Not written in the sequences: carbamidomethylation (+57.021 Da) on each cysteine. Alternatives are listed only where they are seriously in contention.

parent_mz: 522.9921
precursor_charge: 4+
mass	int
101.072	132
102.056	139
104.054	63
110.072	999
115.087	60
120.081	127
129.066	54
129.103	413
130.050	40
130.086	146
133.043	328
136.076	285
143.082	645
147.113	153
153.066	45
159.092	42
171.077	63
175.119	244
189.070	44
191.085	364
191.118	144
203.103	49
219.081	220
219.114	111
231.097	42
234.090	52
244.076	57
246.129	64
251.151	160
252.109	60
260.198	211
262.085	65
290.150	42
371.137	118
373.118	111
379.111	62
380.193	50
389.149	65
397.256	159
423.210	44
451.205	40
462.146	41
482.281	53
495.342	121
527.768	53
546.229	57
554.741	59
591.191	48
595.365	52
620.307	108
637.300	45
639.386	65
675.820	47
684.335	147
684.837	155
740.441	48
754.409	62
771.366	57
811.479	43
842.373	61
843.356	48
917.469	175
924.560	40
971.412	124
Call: SMCTELGAANHYDLEHLK
Assignment confidence: high, 99%
Lower-ranked matches: none close
PTMs: only the fixed ones
Elemental formula: C88H137N25O30S2
Matched intensity: 73%
Cleavages seen: 11 of 17
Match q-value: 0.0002
Protein: adenosine kinase (NCU00414, Q7RYP8)
Location: 237-254
Observed mass: 2087.939 Da
Interpreted peaks:
immonium H 110.072
int(AA) 143.082
y1-H2O 129.103
a2 191.085
immonium C(cam) 133.043
immonium Y 136.076
b2 219.081
y2 260.198
y7 917.469
int(HL) 251.151
y3 397.256
y12^2+ 13C 684.837
y1 147.113
y12^2+ 684.335
y1-NH3 130.086
immonium E 102.056
int(GA-CO) 101.072
y10^2+ 620.307
y5 639.386
int(CT) 262.085
immonium M 104.054
b3 379.111
y6 754.409
int(AA-CO) 115.087
int(NH) 252.109
int(CT-H2O) 244.076
int(GA) 129.066
y8^2+ 527.768
int(CT-CO) 234.090
int(LEH) 380.193
int(TE-CO) 203.103
b5-H2O 591.191
y12-NH3^2+ 675.820
int(TE) 231.097
b4-H2O 462.146

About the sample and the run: Source organism: Neurospora crassa. Recorded for this sample: strain: FGSC 2489; genotype: wild type; medium: Vogel's salts, pre-grown on 2% sucrose; treatment: cellobiose; dose: 0.5%; time: 2 minute. Proteolysis was carried out with trypsin. Spectrometer: Q Exactive.